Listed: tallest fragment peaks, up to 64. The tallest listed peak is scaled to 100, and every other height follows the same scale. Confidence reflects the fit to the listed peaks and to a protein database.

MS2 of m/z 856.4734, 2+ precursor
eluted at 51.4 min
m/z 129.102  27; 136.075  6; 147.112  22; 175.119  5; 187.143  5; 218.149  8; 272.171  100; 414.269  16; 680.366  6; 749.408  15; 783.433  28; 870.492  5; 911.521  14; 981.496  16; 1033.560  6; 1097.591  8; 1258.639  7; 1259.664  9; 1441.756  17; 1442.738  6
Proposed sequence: TLTGLEWKPNSAPVAK (highly likely, 90%)
Formula: C78H126N20O23 | Error: +1.0 ppm | Source protein: Bifunctional glutamate/proline--tRNA ligase (A0A7M7QFY7) | Position in protein: 1007-1022 | Species: Nasonia vitripennis | Residues whose order the peaks leave open: T1-L2, T3-E6, P9-A12, P13-V14
Fragment matches:
147.112 y1+
218.149 y2+
414.269 y4+
783.433 y8+
911.521 y9+
1097.591 y10+
749.408 y14++
129.102 y1-H2O+
187.143 a2+

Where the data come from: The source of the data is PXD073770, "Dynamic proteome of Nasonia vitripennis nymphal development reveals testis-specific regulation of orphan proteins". The sample was sourced from Nasonia vitripennis. The peptides come from proteins digested with trypsin. Mass spectrometer used: Q Exactive HF.